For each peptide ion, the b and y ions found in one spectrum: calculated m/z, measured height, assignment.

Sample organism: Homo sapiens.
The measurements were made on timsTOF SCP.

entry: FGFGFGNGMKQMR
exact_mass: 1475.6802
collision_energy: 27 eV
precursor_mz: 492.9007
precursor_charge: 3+
msms:
  306.16: 644  # y2
  409.19: 407  # b4
  434.22: 614  # y3
  461.22: 533  # y8^2+
  534.76: 459  # y9^2+
  556.26: 340  # b5
  562.31: 859  # y4
  563.27: 999  # y10^2+
  636.80: 355  # y11^2+
  665.31: 577  # y12^2+
  693.35: 281  # y5
  750.37: 414  # y6
  864.42: 96  # y7
  921.44: 274  # y8
  1125.53: 163  # y10

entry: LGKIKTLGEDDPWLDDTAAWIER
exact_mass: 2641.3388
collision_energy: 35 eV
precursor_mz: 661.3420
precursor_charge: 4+
msms:
  299.21: 193  # b3
  304.16: 532  # y2
  373.20: 516  # y6^2+
  412.29: 483  # b4
  417.25: 669  # y3
  528.31: 725  # b10^2+
  540.39: 483  # b5
  585.82: 588  # b11^2+
  603.32: 290  # y4
  634.35: 660  # b12^2+
  641.43: 177  # b6
  674.36: 838  # y5
  727.39: 596  # b13^2+
  745.40: 999  # y6
  754.52: 379  # b7
  783.93: 322  # b14^2+
  811.54: 290  # b8
  841.44: 395  # b15^2+
  846.45: 749  # y7
  898.96: 298  # b16^2+
  940.58: 516  # b9
  949.48: 403  # b17^2+
  961.47: 210  # y8
  1076.50: 210  # y9
  1189.58: 72  # y10

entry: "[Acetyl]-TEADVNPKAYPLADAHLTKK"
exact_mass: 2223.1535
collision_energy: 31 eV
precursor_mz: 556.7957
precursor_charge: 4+
msms:
  273.11: 519  # b2
  275.21: 656  # y2
  313.70: 823  # y5^2+
  349.22: 999  # y6^2+
  376.26: 568  # y3
  406.73: 764  # y7^2+
  442.25: 842  # y8^2+
  489.34: 607  # y4
  547.32: 744  # y10^2+
  626.40: 490  # y5
  671.34: 568  # b12^2+
  697.44: 450  # y6
  776.95: 598  # y14^2+
  812.46: 343  # y7
  883.50: 539  # y8
  883.50: 382  # y16^2+
  968.47: 392  # b9
  996.58: 470  # y9

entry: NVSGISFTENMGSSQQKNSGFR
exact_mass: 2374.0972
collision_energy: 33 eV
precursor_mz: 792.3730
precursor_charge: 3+
msms:
  214.12: 286  # b2
  301.15: 685  # b3
  322.19: 363  # y2
  358.17: 307  # b4
  379.21: 503  # y3
  466.24: 999  # y4
  471.26: 657  # b5
  526.27: 622  # y9^2+
  558.29: 175  # b6
  580.28: 161  # y5
  598.29: 356  # y11^2+
  663.81: 405  # y12^2+
  705.36: 182  # b7
  708.38: 251  # y6
  785.36: 545  # y14^2+
  835.88: 391  # y15^2+
  836.44: 342  # y7
  909.42: 587  # y16^2+
  935.45: 133  # b9
  952.93: 922  # y17^2+
  955.44: 335  # b18^2+
  964.50: 349  # y8
  1009.47: 63  # y18^2+
  1037.98: 503  # y19^2+
  1051.53: 70  # y9
  1081.50: 391  # y20^2+
  1195.58: 224  # y11

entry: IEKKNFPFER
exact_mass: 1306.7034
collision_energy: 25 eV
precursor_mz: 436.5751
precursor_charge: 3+
msms:
  243.13: 386  # b2
  274.64: 999  # y4^2+
  304.16: 320  # y2
  451.23: 480  # y3
  499.32: 360  # b4
  548.28: 759  # y4
  695.35: 666  # y5
  809.39: 613  # y6
  937.49: 786  # y7

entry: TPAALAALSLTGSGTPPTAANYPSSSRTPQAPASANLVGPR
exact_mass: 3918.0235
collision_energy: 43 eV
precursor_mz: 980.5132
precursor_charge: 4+
msms:
  270.14: 324  # b3
  272.17: 402  # y2
  329.19: 46  # y3
  341.18: 397  # b4
  428.26: 144  # y4
  454.27: 417  # b5
  491.28: 319  # y10^2+
  525.30: 484  # b6
  541.35: 309  # y5
  596.34: 340  # b7
  639.35: 448  # y13^2+
  655.39: 453  # y6
  709.42: 999  # b8
  726.43: 160  # y7
  796.46: 288  # b9
  813.46: 412  # y8
  884.49: 263  # y9
  909.54: 278  # b10
  947.00: 113  # y19^2+
  981.55: 196  # y10
  1010.59: 129  # b11
  1028.53: 335  # y20^2+
  1052.58: 196  # y11
  1067.61: 170  # b12
  1085.55: 263  # y21^2+
  1121.07: 98  # y22^2+
  1154.64: 268  # b13
  1156.59: 345  # y23^2+
  1211.66: 134  # b14
  1255.64: 175  # y25^2+
  1304.17: 247  # y26^2+
  1312.71: 170  # b15

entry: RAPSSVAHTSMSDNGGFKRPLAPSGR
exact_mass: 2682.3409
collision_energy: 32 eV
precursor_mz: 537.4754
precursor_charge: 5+
msms:
  228.15: 258  # b2
  319.17: 205  # y3
  349.20: 787  # y7^2+
  403.72: 324  # b8^2+
  412.23: 126  # b4
  416.23: 265  # y4
  454.24: 331  # b9^2+
  487.26: 582  # y5
  491.30: 443  # y9^2+
  497.76: 146  # b10^2+
  499.26: 483  # b5
  564.84: 999  # y10^2+
  593.35: 470  # y11^2+
  598.33: 562  # b6
  600.35: 417  # y6
  606.79: 774  # b12^2+
  621.86: 503  # y12^2+
  664.31: 728  # b13^2+
  669.37: 404  # b7
  678.88: 609  # y13^2+
  697.40: 199  # y7

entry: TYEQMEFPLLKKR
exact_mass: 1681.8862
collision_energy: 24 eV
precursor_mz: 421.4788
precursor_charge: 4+
msms:
  303.21: 627  # y2
  329.24: 999  # y5^2+
  377.77: 988  # y6^2+
  394.16: 531  # b3
  431.31: 733  # y3
  451.30: 914  # y7^2+
  544.39: 595  # y4
  657.48: 574  # y5
  754.53: 468  # y6

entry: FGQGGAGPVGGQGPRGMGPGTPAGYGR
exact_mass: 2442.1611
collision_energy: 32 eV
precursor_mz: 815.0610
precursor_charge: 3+
msms:
  205.10: 263  # b2
  333.16: 640  # b3
  361.19: 281  # y7^2+
  390.18: 418  # b4
  438.22: 295  # y9^2+
  447.20: 286  # b5
  452.23: 173  # y4
  466.73: 254  # y10^2+
  518.24: 590  # b6
  523.26: 350  # y5
  532.25: 195  # y11^2+
  575.26: 790  # b7
  620.32: 331  # y6
  662.33: 263  # b15^2+
  687.34: 563  # y14^2+
  715.85: 481  # y15^2+
  721.36: 114  # y7
  756.36: 254  # b17^2+
  771.38: 277  # b9
  778.38: 200  # y8
  779.88: 204  # y16^2+
  784.87: 227  # b18^2+
  808.39: 468  # y17^2+
  828.40: 232  # b10
  836.90: 690  # y18^2+
  875.44: 200  # y9
  885.42: 236  # b11
  886.44: 427  # y19^2+
  932.46: 209  # y10
  934.96: 531  # y20^2+
  963.47: 999  # y21^2+
  998.99: 454  # y22^2+
  1013.48: 86  # b12
  1027.50: 213  # y23^2+
  1056.01: 649  # y24^2+
  1070.50: 268  # b13
  1106.52: 313  # b25^2+
  1120.04: 159  # y25^2+
  1148.55: 127  # y26^2+

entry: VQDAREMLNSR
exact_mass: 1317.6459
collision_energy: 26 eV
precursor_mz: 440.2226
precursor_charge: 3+
msms:
  262.15: 187  # y2
  343.16: 66  # b3
  376.19: 326  # y3
  453.23: 253  # y7^2+
  488.75: 344  # y8^2+
  489.28: 257  # y4
  546.27: 999  # y9^2+
  610.30: 712  # y10^2+
  620.32: 109  # y5
  699.34: 208  # b6
  749.36: 187  # y6
  830.38: 57  # b7

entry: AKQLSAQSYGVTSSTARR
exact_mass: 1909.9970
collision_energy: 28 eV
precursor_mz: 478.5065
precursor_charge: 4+
msms:
  328.20: 375  # b3
  339.19: 583  # y6^2+
  389.71: 716  # y7^2+
  402.26: 583  # y3
  439.25: 508  # y8^2+
  441.28: 533  # b4
  467.76: 999  # y9^2+
  503.30: 391  # y4
  549.29: 541  # y10^2+
  590.34: 583  # y5
  592.80: 749  # y11^2+
  599.35: 300  # b6
  656.83: 516  # y12^2+
  661.34: 408  # b13^2+
  677.37: 400  # y6
  727.41: 175  # b7
  778.42: 225  # y7
  792.41: 599  # y15^2+
  814.44: 291  # b8
  934.51: 416  # y9

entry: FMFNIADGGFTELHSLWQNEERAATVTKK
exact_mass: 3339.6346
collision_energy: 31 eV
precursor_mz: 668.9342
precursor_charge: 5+
msms:
  279.12: 516  # b2
  376.26: 254  # y3
  426.18: 230  # b3
  437.78: 159  # y8^2+
  475.32: 254  # y4
  502.30: 999  # y9^2+
  540.23: 547  # b4
  653.31: 444  # b5
  780.91: 420  # y13^2+
  949.50: 198  # y16^2+
  953.42: 428  # b9
  1006.04: 420  # y17^2+
  1560.81: 230  # y13

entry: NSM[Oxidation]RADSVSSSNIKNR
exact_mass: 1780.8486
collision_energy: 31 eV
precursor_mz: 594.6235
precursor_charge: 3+
msms:
  265.67: 527  # y4^2+
  289.16: 261  # y2
  322.70: 380  # y5^2+
  366.21: 879  # y6^2+
  389.66: 310  # b7^2+
  409.73: 364  # y7^2+
  417.26: 337  # y3
  439.20: 342  # b8^2+
  453.24: 999  # y8^2+
  482.71: 451  # b9^2+
  530.34: 174  # y4
  546.29: 478  # y10^2+
  569.74: 310  # b11^2+
  644.38: 364  # y5
  691.28: 136  # b6
  731.42: 386  # y6
  747.35: 396  # b14^2+
  778.31: 304  # b7
  804.38: 418  # b15^2+
  818.45: 125  # y7
  834.41: 440  # y15^2+
  877.38: 288  # b8
  905.48: 467  # y8
  964.42: 342  # b9

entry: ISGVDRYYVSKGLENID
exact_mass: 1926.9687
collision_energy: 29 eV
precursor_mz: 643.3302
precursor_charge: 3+
msms:
  247.13: 233  # y2
  258.14: 448  # b3
  361.17: 224  # y3
  472.24: 413  # b5
  477.74: 422  # b8^2+
  490.21: 250  # y4
  603.30: 999  # y5
  660.32: 663  # y6
  719.89: 413  # b13^2+
  784.41: 723  # b14^2+
  791.40: 112  # b7
  841.43: 577  # b15^2+
  864.43: 422  # y15^2+
  875.45: 258  # y8
  907.95: 637  # y16^2+
  954.47: 465  # b8
  1053.54: 379  # b9
  1137.58: 422  # y10
  1140.57: 413  # b10